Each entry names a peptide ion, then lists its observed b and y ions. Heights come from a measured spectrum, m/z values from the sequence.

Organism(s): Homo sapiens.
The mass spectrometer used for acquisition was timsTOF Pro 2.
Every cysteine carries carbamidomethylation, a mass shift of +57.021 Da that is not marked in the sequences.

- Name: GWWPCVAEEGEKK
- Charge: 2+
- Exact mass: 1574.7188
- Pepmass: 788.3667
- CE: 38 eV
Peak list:
1146.546	100 "y10"
430.187	22 "b3"
790.394	22 "y7"
719.357	18 "y6"
244.108	17 "b2"
527.240	17 "b4"
1049.493	15 "y9"
275.208	13 "y2"
687.271	13 "b5"
461.272	12 "y4"
986.419	7 "b8"
404.250	6 "y3"
1332.625	6 "y11"
590.314	5 "y5"
889.463	5 "y8"

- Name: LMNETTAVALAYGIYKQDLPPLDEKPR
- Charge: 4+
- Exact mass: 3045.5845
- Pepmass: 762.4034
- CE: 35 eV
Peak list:
476.267	100 "y8(2+)"
1094.094	85 "y19(2+)"
951.526	74 "y8"
272.172	48 "y2"
400.267	44 "y3"
644.336	44 "y5"
884.983	44 "y15(2+)"
427.740	41 "y7(2+)"
590.322	41 "y10(2+)"
1280.194	37 "y23(2+)"
359.175	37 "b3"
532.809	36 "y9(2+)"
931.455	36 "b9"
854.473	34 "y7"
245.132	34 "b2"
860.418	34 "b8"
488.217	29 "b4"
1058.575	28 "y18(2+)"
966.515	25 "y16(2+)"
1064.610	24 "y9"
1179.147	23 "y21(2+)"
799.930	22 "y13(2+)"
1143.628	21 "y20(2+)"
1307.695	20 "y11"
529.309	17 "y4"
1002.033	17 "y17(2+)"
1229.671	16 "y22(2+)"
856.473	8 "y14(2+)"
1044.539	8 "b10"
757.420	8 "y6"
1179.637	8 "y10"
1598.854	8 "y13"

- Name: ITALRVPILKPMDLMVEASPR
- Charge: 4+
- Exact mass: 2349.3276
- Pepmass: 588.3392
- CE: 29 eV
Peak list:
559.283	100 "y5"
789.392	55 "y7"
658.352	51 "y6"
654.430	45 "b6"
430.241	39 "y4"
724.937	37 "b13(2+)"
902.476	32 "y8"
751.482	31 "b7"
215.139	30 "b2"
1017.503	29 "y9"
1148.544	29 "y10"
781.479	26 "b14(2+)"
272.172	24 "y2"
977.651	24 "b9"
359.204	23 "y3"
555.361	21 "b5"
623.302	18 "y11(2+)"
1245.597	17 "y11"
1105.746	15 "b10"
864.567	6 "b8"

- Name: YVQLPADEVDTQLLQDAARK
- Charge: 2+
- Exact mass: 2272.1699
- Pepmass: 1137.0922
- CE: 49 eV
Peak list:
1486.786	100 "y13"
504.282	95 "b4"
801.458	72 "y7"
1258.675	70 "y11"
1143.648	58 "y10"
445.288	53 "y4"
787.398	38 "b7"
391.198	31 "b3"

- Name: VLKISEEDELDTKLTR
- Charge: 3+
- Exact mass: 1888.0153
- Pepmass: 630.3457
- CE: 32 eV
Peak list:
309.700	100 "y5(2+)"
838.939	96 "y14(2+)"
718.349	75 "y12(2+)"
610.312	57 "y10(2+)"
975.547	56 "y8"
276.167	52 "y2"
517.346	49 "y4"
618.393	48 "y5"
454.339	46 "b4"
1435.691	34 "y12"
389.251	28 "y3"
733.420	25 "y6"
895.481	11 "y15(2+)"
1090.574	11 "y9"

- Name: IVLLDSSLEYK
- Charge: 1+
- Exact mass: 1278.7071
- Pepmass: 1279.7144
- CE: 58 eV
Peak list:
554.355	100 "b5"
726.367	90 "y6"
639.335	87 "y5"
552.303	62 "y4"
1067.562	52 "y9"
326.244	51 "b3"
310.176	43 "y2"
970.546	39 "b9"
641.387	35 "b6"
841.503	35 "b8"
1133.609	30 "b10"
728.419	17 "b7"
841.394	17 "y7"
439.219	16 "y3"

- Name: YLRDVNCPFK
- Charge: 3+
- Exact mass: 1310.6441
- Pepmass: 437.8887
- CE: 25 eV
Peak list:
391.234	100 "y3"
574.798	69 "y9(2+)"
548.283	67 "b4"
294.181	66 "y2"
761.394	56 "b6"
551.265	48 "y4"
665.308	35 "y5"
921.425	34 "b7"
433.256	14 "b3"
647.351	13 "b5"

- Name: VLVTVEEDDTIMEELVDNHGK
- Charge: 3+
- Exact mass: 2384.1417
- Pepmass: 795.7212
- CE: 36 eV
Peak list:
1087.002	100 "y19(2+)"
669.331	76 "y6"
808.367	63 "y14(2+)"
213.160	58 "b2"
872.888	56 "y15(2+)"
1040.501	56 "y9"
1037.468	52 "y18(2+)"
1171.541	48 "y10"
413.276	37 "b4"
570.263	34 "y5"
937.410	33 "y16(2+)"
1284.625	26 "y11"
312.228	22 "b3"
341.193	21 "y3"
455.236	21 "y4"
1143.544	21 "y20(2+)"
520.754	20 "y9(2+)"
512.344	19 "b5"
782.416	19 "y7"
911.458	17 "y8"
586.274	11 "y10(2+)"
986.944	11 "y17(2+)"

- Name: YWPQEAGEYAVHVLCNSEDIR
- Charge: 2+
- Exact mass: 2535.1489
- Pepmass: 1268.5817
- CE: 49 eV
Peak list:
961.405	100 "b8"
1242.590	85 "y10"
1105.531	59 "y9"
775.341	46 "b6"
288.203	36 "y2"
619.305	36 "y5"
1195.505	34 "b10"

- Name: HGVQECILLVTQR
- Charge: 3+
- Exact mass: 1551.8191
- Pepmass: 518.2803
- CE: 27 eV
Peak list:
503.294	100 "y4"
616.378	53 "y5"
729.462	43 "y6"
711.288	37 "b6"
404.225	33 "y3"
422.215	25 "b4"
276.132	23 "b5(2+)"
356.148	17 "b6(2+)"
551.257	17 "b5"
842.546	15 "y7"
303.178	12 "y2"
937.456	12 "b8"
294.156	7 "b3"
1149.609	3 "b10"
824.372	3 "b7"

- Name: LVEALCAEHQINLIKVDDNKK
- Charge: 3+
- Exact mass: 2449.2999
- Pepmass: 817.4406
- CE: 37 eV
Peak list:
342.202	100 "b3"
1072.636	99 "y9"
962.999	97 "y16(2+)"
504.278	82 "y4"
1264.635	76 "b11"
632.821	75 "b11(2+)"
1119.581	74 "y19(2+)"
413.239	73 "b4"
389.251	69 "y3"
686.354	68 "b6"
847.465	68 "y14(2+)"
480.280	61 "y8(2+)"
536.822	61 "y9(2+)"
650.385	61 "y11(2+)"
846.468	56 "y7"
1152.604	56 "b20(2+)"
1564.881	55 "y13"
1169.115	53 "y20(2+)"
1491.762	53 "b13"
714.414	51 "y12(2+)"
974.022	47 "b17(2+)"
275.208	40 "y2"
782.944	38 "y13(2+)"
718.373	35 "y6"
1088.557	34 "b19(2+)"
1055.060	32 "y18(2+)"
619.305	30 "y5"
689.843	30 "b12(2+)"
1031.536	30 "b18(2+)"
1378.678	28 "b12"
526.324	26 "b5"
576.279	26 "b10(2+)"
1151.551	26 "b10"
423.738	23 "y7(2+)"
882.984	23 "y15(2+)"
959.552	17 "y8"
757.391	15 "b7"
1019.541	11 "y17(2+)"
1023.493	11 "b9"
1186.679	11 "y10"
1604.846	11 "b14"

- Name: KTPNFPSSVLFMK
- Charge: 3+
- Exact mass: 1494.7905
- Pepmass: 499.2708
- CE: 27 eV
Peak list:
811.438	100 "y7"
588.314	62 "b5"
538.306	52 "y4"
441.246	47 "b4"
425.222	43 "y3"
724.406	17 "y6"

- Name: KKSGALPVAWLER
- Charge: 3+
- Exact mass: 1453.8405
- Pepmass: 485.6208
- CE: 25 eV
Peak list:
426.769	100 "b9(2+)"
674.362	47 "y5"
417.246	34 "y3"
603.325	18 "y4"
773.430	18 "y6"
870.483	18 "y7"

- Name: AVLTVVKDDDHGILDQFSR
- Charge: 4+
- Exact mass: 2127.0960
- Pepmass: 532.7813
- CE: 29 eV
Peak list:
773.368	100 "y13(2+)"
537.278	89 "y4"
709.321	82 "y12(2+)"
262.151	80 "y2"
536.780	74 "y9(2+)"
872.437	72 "y15(2+)"
1072.553	64 "y9"
651.807	63 "y11(2+)"
652.305	63 "y5"
1417.634	33 "y12"
935.495	32 "y8"
765.389	21 "y6"